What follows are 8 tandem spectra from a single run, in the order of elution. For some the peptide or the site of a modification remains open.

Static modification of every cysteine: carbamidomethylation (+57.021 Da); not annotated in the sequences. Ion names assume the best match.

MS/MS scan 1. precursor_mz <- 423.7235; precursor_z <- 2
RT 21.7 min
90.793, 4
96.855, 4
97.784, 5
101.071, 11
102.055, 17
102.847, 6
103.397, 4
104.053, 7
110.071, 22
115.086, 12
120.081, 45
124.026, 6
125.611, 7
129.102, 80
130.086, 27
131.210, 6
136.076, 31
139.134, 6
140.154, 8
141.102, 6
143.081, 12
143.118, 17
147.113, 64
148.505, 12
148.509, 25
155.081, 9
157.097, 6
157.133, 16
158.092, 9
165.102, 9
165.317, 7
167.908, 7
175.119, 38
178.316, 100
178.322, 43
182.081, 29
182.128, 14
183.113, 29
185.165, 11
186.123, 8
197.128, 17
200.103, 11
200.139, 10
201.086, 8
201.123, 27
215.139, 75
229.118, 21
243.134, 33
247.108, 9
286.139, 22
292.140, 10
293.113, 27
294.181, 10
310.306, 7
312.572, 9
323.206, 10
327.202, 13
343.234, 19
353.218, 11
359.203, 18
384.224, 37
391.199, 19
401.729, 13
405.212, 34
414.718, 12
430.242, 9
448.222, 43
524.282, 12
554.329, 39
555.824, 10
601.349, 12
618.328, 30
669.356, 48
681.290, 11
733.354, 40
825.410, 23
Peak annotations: {"imm. M": 104.053, "y1-H2O+": 129.102, "y1-NH3+": 130.086, "y1+": 147.113, "a2+": 201.123, "b2+": 229.118, "b3+": 286.139, "y3-CH4SO+": 327.202, "y4-CH4SO+": 384.224, "y3+": 391.199, "prec-H2O++": 414.718, "y4+": 448.222, "y6-CH4SO+": 554.329, "y6+": 618.328, "y7-CH4SO+": 669.356, "y7+": 733.354}
Suggested sequence: IDGIGPM(ox)K, 0.99

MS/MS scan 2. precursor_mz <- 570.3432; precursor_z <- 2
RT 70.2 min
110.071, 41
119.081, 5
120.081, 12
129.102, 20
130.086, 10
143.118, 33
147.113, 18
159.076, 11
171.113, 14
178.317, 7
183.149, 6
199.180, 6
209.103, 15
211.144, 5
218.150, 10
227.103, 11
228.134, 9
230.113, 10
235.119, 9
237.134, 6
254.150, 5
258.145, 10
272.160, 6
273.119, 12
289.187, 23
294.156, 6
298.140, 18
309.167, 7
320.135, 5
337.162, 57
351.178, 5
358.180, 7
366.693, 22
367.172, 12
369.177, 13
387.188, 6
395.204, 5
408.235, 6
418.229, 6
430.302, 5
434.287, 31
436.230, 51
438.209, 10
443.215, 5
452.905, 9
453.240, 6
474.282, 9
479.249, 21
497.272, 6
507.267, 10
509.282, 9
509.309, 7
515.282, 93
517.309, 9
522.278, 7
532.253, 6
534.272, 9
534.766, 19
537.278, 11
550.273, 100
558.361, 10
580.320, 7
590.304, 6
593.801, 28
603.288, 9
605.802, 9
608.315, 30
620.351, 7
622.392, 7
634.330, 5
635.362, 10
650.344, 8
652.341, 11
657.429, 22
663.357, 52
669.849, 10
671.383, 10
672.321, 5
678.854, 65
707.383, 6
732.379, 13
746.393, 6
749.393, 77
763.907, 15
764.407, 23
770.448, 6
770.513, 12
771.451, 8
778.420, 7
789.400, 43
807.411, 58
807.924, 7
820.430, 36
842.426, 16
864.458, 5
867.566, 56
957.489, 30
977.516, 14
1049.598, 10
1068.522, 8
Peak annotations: {"y1-H2O+": 129.102, "y1-NH3+": 130.086, "y1+": 147.113, "b2+": 159.076, "b3+": 273.119, "y4+": 430.302, "y8++": 434.287, "y5+": 558.361, "y6+": 657.429, "y7+": 770.513, "y8+": 867.566}
Suggested sequence: TGNPLVQAIVK, 0.90

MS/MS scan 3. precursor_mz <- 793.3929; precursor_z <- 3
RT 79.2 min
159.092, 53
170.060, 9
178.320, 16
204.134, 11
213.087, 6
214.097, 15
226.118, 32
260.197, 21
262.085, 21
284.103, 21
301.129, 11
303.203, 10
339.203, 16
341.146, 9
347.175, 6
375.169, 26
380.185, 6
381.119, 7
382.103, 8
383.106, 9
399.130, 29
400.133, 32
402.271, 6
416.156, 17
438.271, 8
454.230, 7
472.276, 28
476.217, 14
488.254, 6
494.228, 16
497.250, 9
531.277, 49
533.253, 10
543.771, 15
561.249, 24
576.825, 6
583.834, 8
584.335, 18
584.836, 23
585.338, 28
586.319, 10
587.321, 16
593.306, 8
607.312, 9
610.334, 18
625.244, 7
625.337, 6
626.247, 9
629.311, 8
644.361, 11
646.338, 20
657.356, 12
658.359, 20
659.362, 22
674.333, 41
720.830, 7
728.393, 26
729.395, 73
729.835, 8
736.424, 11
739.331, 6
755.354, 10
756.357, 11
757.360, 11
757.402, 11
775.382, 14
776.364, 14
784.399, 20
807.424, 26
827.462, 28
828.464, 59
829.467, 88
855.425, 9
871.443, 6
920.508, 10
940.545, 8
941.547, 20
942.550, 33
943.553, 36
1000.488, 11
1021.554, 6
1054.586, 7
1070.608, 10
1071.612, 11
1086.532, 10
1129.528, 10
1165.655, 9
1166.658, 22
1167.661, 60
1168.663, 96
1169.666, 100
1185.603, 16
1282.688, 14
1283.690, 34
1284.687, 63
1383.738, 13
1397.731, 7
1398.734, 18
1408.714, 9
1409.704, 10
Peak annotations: {"y5+": 531.277, "y6+": 644.361, "b14-H2O++": 720.830, "b14++": 729.835, "b6+": 757.402, "y7+": 807.424, "b8+": 871.443, "y8+": 920.508, "b9+": 1000.488, "y9+": 1021.554, "b10+": 1129.528}
Suggested sequence: IRNEMLGGEEGGNTLYIPTGEK, 0.45; IRNEMLGGEEGGNTIYIPTGEK, 0.45

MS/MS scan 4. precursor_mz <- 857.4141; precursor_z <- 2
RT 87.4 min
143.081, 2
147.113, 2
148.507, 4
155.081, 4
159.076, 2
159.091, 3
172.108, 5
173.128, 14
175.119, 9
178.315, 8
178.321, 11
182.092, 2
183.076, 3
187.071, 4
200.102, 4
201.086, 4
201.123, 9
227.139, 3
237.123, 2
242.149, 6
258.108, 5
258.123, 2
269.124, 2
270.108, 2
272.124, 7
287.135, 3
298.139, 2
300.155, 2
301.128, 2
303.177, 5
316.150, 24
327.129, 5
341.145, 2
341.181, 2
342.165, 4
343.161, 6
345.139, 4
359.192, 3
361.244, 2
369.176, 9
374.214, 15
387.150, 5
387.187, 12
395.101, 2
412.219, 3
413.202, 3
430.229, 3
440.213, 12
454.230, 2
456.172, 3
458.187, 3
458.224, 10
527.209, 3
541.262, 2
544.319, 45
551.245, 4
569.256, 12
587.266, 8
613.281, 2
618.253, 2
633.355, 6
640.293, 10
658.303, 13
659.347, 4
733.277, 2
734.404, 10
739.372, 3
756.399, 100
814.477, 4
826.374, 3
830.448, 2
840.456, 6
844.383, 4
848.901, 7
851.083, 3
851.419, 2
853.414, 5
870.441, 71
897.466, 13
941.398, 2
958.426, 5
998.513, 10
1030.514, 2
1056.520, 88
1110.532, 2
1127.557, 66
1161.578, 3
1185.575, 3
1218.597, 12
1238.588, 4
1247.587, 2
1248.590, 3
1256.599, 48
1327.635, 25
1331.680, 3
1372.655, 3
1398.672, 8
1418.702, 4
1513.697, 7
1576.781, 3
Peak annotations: {"internal AA": 143.081, "internal DA-CO": 159.076, "imm. W": 159.091, "internal AQ-CO": 172.108, "a2+": 173.128, "y1+": 175.119, "internal AE-H2O": 183.076, "internal DA": 187.071, "internal AQ": 200.102, "internal AE": 201.086, "b2+": 201.123, "internal GIA": 242.149, "internal DAA": 258.108, "internal AW": 258.123, "internal PDG": 270.108, "internal AAE": 272.124, "b3-H2O+": 298.139, "internal LDA": 300.155, "internal WN": 301.128, "y2+": 303.177, "b3+": 316.150, "internal NPD": 327.129, "internal AAEA": 343.161, "a4+": 359.192, "b4-H2O+": 369.176, "y3+": 374.214, "internal DAAE": 387.150, "b4+": 387.187, "a5+": 430.229, "b5-H2O+": 440.213, "internal PDGIA": 454.230, "b5+": 458.224, "y5+": 544.319, "b6-H2O+": 569.256, "b6+": 587.266, "b7-H2O+": 640.293, "b7+": 658.303, "y6+": 659.347, "y7-NH3+": 739.372, "y7+": 756.399, "b8-H2O+": 826.374, "b8+": 844.383, "prec-NH3++": 848.901, "y8-NH3+": 853.414, "y8+": 870.441, "b9-NH3+": 941.398, "b9+": 958.426, "y9+": 1056.520, "y10-NH3+": 1110.532, "y10+": 1127.557, "y11-H2O+": 1238.588, "y11+": 1256.599, "y12+": 1327.635, "y13+": 1398.672, "y14+": 1513.697}
Suggested sequence: SLDAAEAWNPDGIAQR, 0.99

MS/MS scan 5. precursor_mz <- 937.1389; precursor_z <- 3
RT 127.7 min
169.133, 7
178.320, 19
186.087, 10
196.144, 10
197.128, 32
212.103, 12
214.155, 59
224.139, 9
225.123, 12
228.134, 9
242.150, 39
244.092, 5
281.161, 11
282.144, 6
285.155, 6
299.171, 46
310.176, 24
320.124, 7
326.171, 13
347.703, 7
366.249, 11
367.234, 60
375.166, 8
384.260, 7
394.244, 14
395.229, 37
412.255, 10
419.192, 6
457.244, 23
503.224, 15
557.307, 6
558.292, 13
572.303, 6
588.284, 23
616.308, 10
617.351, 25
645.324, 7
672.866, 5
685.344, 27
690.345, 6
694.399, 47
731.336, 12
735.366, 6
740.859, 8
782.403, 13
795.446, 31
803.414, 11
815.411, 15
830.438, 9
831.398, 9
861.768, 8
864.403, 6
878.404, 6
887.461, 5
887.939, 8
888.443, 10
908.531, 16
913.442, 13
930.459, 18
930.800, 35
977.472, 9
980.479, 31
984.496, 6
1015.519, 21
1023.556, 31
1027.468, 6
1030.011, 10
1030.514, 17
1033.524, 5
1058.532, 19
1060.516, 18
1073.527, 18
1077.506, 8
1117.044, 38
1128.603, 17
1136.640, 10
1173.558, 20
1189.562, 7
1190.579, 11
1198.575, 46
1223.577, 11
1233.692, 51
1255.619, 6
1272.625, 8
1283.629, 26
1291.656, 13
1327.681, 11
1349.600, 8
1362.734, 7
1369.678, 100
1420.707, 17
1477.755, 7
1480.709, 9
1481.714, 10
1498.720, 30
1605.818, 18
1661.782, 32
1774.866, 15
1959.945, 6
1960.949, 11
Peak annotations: {"b2+": 228.134, "y6++": 347.703, "y11++": 617.351, "y12-H2O++": 672.866, "y6+": 694.399, "y7+": 795.446, "y15++": 803.414, "y8+": 908.531, "y9+": 1023.556, "y10+": 1136.640, "y11+": 1233.692, "y23++": 1291.656, "y12+": 1362.734, "y13+": 1477.755, "y15+": 1605.818}
Suggested sequence: LNPNYQIDFVGADEPIDITPHTLAR, 0.90
Apparently also in the isolation window: QLGIYSSVGQLYEPVDKDQVMFYK (3+), giving b2+ 242.150, b3+ 299.171, y2+ 310.176, b4+ 412.255, y3+ 457.244, y4+ 588.284, y6+ 815.411, b10+ 1033.524, y8+ 1058.532, y9+ 1173.558, y10+ 1272.625, y11+ 1369.678, y12+ 1498.720, y13+ 1661.782, y14+ 1774.866, y16+ 1959.945

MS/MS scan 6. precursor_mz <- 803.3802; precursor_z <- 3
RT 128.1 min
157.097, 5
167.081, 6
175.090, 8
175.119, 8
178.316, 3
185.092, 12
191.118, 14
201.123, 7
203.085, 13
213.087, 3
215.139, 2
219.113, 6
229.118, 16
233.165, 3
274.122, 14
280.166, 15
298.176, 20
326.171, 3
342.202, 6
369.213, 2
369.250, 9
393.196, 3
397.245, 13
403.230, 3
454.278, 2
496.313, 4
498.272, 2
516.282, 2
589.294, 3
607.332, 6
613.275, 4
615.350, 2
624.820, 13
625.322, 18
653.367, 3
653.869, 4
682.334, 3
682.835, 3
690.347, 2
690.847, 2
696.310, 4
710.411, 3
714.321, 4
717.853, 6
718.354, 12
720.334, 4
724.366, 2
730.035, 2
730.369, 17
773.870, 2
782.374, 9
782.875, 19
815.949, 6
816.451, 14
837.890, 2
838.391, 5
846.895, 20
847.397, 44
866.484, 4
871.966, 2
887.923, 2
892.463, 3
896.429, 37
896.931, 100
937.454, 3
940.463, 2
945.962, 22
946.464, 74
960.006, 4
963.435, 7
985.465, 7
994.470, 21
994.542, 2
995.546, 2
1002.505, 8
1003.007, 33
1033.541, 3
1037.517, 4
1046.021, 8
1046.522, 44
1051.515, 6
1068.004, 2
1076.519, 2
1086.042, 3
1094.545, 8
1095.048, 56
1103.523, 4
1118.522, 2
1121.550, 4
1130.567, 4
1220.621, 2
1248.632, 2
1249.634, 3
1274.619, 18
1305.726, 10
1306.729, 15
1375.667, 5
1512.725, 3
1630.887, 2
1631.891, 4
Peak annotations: {"a2+": 175.090, "y1+": 175.119, "b2+": 203.085, "b3+": 274.122, "y3+": 403.230, "y5+": 589.294, "y6+": 720.334, "y14++": 838.391, "y8+": 963.435, "y18-H2O++": 985.465, "y18++": 994.470, "y19++": 1068.004, "y9+": 1076.519, "y20++": 1103.523, "y11+": 1274.619, "y12+": 1375.667, "y13+": 1512.725}
Suggested sequence: AMAFPASGYHTPTIGWMADLDR, 0.99

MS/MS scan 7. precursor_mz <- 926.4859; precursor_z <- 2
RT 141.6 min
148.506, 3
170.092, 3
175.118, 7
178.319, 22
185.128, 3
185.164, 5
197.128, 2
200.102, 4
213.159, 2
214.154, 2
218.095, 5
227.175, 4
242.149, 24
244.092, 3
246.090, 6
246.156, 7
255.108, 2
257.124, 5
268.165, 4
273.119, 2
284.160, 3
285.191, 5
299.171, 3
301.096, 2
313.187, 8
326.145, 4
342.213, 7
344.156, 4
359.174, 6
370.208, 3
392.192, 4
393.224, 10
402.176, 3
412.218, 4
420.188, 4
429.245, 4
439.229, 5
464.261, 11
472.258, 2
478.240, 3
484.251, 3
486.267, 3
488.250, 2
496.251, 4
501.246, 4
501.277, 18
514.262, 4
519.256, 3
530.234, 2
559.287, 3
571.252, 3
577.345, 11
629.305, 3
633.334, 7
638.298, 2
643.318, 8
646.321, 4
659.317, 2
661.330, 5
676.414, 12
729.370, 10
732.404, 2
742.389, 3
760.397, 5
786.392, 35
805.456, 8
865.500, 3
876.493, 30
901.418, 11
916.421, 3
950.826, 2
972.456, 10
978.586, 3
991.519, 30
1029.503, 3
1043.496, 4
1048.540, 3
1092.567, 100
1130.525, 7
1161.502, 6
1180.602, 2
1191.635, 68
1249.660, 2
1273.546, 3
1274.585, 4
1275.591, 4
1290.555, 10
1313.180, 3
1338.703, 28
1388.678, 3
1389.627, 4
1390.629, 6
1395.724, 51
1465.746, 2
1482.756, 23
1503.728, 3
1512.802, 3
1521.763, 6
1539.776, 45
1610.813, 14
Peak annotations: {"y1+": 175.118, "internal IA": 185.128, "internal VL-CO": 185.164, "internal VL": 213.159, "a3+": 214.154, "b3+": 242.149, "y2+": 246.156, "internal AGSG": 273.119, "a4+": 285.191, "internal GIAG": 299.171, "b4+": 313.187, "a5+": 342.213, "b5+": 370.208, "y3+": 393.224, "b6-H2O+": 439.229, "y4+": 464.261, "a7+": 486.267, "b7-H2O+": 496.251, "b7+": 514.262, "y5+": 577.345, "a8+": 633.334, "b8-H2O+": 643.318, "b8+": 661.330, "y6+": 676.414, "a9+": 732.404, "b9-H2O+": 742.389, "b9+": 760.397, "y7+": 805.456, "y8+": 876.493, "y9+": 991.519, "b12-H2O+": 1029.503, "y10+": 1092.567, "y11+": 1191.635, "y12+": 1338.703, "y13+": 1395.724, "y14+": 1482.756, "y15-H2O+": 1521.763, "y15+": 1539.776, "y16+": 1610.813}
Suggested sequence: AGIAGSGFVTDAEVLAFAR, 0.99
Apparently also in the isolation window: NMITGAAQMDGAILVCSAADGPMPQTR (3+), giving b2+ 246.090, b3+ 359.174, y4+ 501.277, b7+ 659.317, y6+ 729.370, y7+ 786.392, y8+ 901.418, y9+ 972.456, y10+ 1043.496, y11+ 1130.525, b12+ 1161.502, b13+ 1274.585, y12+ 1290.555, y13+ 1389.627

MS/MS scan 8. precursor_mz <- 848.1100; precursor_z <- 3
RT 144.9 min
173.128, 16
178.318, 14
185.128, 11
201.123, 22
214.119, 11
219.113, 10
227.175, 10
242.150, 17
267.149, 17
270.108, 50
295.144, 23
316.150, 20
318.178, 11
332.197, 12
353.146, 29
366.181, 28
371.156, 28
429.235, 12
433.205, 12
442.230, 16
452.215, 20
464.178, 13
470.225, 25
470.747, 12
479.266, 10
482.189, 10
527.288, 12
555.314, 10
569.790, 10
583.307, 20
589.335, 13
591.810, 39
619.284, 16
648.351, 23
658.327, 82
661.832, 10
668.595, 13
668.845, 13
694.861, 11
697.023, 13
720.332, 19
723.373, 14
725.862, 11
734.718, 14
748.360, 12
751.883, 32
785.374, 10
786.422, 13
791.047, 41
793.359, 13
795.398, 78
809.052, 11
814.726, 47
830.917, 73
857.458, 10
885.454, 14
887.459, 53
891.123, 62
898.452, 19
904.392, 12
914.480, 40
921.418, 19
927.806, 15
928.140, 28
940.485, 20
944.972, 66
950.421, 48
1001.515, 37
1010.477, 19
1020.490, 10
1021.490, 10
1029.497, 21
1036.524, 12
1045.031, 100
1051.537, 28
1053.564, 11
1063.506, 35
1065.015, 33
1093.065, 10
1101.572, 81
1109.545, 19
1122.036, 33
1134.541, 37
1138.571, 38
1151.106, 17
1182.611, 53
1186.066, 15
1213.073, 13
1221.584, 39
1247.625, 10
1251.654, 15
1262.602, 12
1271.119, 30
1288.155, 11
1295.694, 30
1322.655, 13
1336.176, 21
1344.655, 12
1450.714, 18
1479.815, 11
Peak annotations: {"b2+": 185.128, "y3+": 318.178, "y4+": 433.205, "b8++": 470.747, "b9++": 527.288, "b10++": 591.810, "y5+": 619.284, "b11++": 648.351, "y6+": 720.332, "b8+": 940.485, "y8+": 950.421, "b9+": 1053.564, "y9+": 1063.506, "y10+": 1134.541, "b10+": 1182.611, "y11+": 1247.625, "b11+": 1295.694, "b13+": 1479.815}
Suggested sequence: IADRIEQNLELLAITETWDNGK, 0.99

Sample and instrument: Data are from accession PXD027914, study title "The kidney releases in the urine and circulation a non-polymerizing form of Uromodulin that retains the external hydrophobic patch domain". Experimental condition: organism: Homo sapiens; method: Orbitrap Fusion Lumos, trypsin digest, EThcD. The proteins were cleaved with trypsin. Frag. method: HCD.